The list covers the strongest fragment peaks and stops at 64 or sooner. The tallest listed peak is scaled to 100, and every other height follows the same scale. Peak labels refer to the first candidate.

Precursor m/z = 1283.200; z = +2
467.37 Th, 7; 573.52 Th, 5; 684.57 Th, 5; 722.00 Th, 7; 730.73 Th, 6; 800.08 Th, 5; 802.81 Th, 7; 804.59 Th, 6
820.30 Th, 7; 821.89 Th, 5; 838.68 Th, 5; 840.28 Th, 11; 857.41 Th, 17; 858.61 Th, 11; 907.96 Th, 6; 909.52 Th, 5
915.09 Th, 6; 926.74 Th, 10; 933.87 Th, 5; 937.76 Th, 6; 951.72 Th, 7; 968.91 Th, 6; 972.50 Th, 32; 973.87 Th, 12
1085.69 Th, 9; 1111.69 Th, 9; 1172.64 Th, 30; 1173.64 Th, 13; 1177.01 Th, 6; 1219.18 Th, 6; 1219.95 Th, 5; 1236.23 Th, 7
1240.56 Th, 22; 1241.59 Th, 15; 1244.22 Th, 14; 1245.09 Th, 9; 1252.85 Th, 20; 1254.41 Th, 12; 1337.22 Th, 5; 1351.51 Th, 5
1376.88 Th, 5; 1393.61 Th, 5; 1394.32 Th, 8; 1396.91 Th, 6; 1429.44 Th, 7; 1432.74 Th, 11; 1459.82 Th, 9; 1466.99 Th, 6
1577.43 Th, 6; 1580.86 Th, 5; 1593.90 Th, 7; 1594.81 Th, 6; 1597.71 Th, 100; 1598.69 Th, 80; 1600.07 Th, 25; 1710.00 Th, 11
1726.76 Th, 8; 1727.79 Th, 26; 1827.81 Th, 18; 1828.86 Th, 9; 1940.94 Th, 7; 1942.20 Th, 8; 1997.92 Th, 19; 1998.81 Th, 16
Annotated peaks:
- y8-17, 840.28
- y8, 857.41
- y9, 972.50
- y10, 1085.69
- y11, 1172.64
- y11+i, 1173.64
- b13-17, 1376.88
- b13, 1393.61
- y15-17, 1580.86
- b15, 1593.90
- b15+i, 1594.81
- y15, 1597.71
- y15+i, 1598.69
- y16, 1726.76
- y17, 1827.81
- y17+i, 1828.86
- y18, 1940.94
- y19, 1997.92
- y19+i, 1998.81
Best candidate: AVLK(+43.01)IGLTEPSQLSIDQNAQGLAR, 0.30; or (+43.01)-AVLKIGLTEPSQLSIDQNAQGLAR, 0.10
Same sequence; the site is what is uncertain.
Precursor neutral mass: 2564.385 Da

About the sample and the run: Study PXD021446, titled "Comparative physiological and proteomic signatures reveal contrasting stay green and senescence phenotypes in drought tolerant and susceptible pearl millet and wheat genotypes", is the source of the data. Organisms in this study: Triticum aestivum and [Pennisetum] glaucum subsp. monodii. Recorded for this sample: extract: total protein, SDS-PAGE pre-fractionated, in-gel tryptic digest. Peptides were produced with trypsin as the protease. The spectra come from LTQ Orbitrap Elite, and fragmentation was by CID. Fragment m/z values are accurate only to about 0.5.